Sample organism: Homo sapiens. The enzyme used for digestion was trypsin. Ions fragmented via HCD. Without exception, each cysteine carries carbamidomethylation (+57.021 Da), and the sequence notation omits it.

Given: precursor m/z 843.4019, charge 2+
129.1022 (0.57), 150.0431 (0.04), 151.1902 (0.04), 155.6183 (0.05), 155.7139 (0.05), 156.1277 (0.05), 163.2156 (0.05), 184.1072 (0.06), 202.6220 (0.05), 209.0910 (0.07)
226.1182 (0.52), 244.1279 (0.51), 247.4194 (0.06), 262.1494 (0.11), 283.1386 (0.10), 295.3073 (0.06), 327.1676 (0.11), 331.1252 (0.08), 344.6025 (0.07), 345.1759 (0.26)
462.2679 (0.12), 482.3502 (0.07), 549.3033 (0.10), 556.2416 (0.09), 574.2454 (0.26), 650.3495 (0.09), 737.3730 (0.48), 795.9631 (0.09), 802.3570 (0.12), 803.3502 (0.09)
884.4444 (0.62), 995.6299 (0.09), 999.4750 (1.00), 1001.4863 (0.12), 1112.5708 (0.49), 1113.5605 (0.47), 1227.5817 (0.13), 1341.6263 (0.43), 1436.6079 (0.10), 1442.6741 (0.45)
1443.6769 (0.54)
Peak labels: y(9) = 999.4750, y(8) = 884.4444, y(13) isotope = 1443.6769, b(2)-H2O = 226.1182, b(2) = 244.1279, y(10) = 1112.5708, y(7) = 737.3730, y(13) = 1442.6741, y(12) = 1341.6263, b(3) = 345.1759, b(5) = 574.2454, y(11) = 1227.5817, y(4) = 462.2679, b(7) = 802.3570, b(3)-H2O = 327.1676, y(2) = 262.1494, y(5) = 549.3033, y(6) = 650.3495, b(5)-H2O = 556.2416, internal TND = 331.1252
Candidate: N(+0.98)KTNDLDFSTSSLSR, high
Mods: deamidation on N1; Theoretical neutral mass: 1684.7904 Da; Precursor error: -0.7 ppm; Matched intensity: 73%; Cleavages seen: 11 of 14; Protein's organism: Homo sapiens; Stretches of unproven order: N1-K2, S12-L13, S14-R15